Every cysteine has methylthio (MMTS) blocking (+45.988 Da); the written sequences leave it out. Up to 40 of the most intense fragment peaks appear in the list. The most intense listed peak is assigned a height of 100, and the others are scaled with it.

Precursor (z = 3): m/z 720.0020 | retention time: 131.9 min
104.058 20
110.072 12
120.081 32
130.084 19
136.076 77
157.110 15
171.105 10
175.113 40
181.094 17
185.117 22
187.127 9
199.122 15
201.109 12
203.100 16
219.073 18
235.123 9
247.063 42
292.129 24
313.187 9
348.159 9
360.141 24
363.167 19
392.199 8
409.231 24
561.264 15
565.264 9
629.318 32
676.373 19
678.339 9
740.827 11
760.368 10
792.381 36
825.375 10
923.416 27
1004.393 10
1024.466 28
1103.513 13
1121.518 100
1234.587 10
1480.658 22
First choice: TTYQALPCLPTMYGYPHR (99%)
PTMs: only the fixed ones; Molecular formula: C97H144N24O26S3; Monoisotopic mass: 2156.9846 Da; Matched intensity: 62%; Backbone bonds with an ion: 10 of 17; Measured neutral mass: 2156.984 Da; Order not fixed by the main ion series: Y3-A5, P7-C8, G14-Y15, P16-R18
Annotation:
1121.518: y9
136.076: immonium Y
792.381: y6
629.318: y5
1024.466: y8
923.416: y7
360.141: internal LPC
409.231: y3
292.129: internal YQ
1480.658: y12
363.167: internal YQA
203.100: b2
561.264: y9^2+
1103.513: y9-H2O
110.072: immonium H
740.827: y12^2+
1234.587: y10
678.339: b6
348.159: b3-H2O
565.264: b5
313.187: internal QAL
392.199: y3-NH3

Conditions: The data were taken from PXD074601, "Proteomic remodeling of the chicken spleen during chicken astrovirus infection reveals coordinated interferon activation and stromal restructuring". Derived from Gallus gallus. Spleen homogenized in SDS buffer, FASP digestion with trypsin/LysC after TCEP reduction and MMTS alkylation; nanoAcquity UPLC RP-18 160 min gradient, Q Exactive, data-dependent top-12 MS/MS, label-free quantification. Sample details: strain: specific-pathogen-free White Leghorn; material: spleen; time: 4 days post-infection. Proteolysis was carried out with trypsin. The mass spectrometer was Q Exactive.